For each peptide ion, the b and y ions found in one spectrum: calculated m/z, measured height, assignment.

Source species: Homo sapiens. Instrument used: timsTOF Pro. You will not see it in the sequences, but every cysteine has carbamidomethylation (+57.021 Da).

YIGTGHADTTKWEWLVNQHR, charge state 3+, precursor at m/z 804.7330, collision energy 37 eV
mass=312.178;height=89 <y2>
mass=554.279;height=584 <y4>
mass=573.283;height=713 <b11^2>
mass=634.320;height=188 <y9^2>
mass=653.348;height=386 <y5>
mass=748.891;height=614 <y11^2>
mass=766.432;height=525 <y6>
mass=880.426;height=653 <b15^2>
mass=952.511;height=1000 <y7>
mass=1068.522;height=475 <y18^2>
mass=1081.554;height=456 <y8>
mass=1145.559;height=89 <b11>

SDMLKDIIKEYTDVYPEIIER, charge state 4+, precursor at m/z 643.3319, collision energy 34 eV
mass=378.716;height=291 <y6^2>
mass=417.246;height=302 <y3>
mass=530.330;height=1000 <y4>
mass=575.286;height=412 <b5>
mass=659.372;height=841 <y5>
mass=690.313;height=308 <b6>
mass=756.425;height=406 <y6>
mass=776.882;height=549 <b13^2>
mass=803.397;height=434 <b7>
mass=916.481;height=385 <b8>
mass=919.488;height=297 <y7>
mass=1018.557;height=214 <y8>

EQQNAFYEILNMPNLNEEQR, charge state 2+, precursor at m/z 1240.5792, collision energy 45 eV
mass=303.178;height=586 <y2>
mass=386.167;height=376 <b3>
mass=432.220;height=205 <y3>
mass=500.210;height=562 <b4>
mass=561.263;height=257 <y4>
mass=571.247;height=281 <b5>
mass=675.306;height=162 <y5>
mass=718.315;height=395 <b6>
mass=788.390;height=114 <y6>
mass=881.379;height=300 <b7>
mass=902.433;height=395 <y7>
mass=999.485;height=1000 <y8>
mass=1010.421;height=124 <b8>
mass=1123.505;height=471 <b9>
mass=1130.526;height=662 <y9>
mass=1236.589;height=224 <b10>
mass=1244.569;height=438 <y10>
mass=1350.632;height=205 <b11>
mass=1357.653;height=233 <y11>
mass=1470.737;height=200 <y12>
mass=1481.673;height=190 <b12>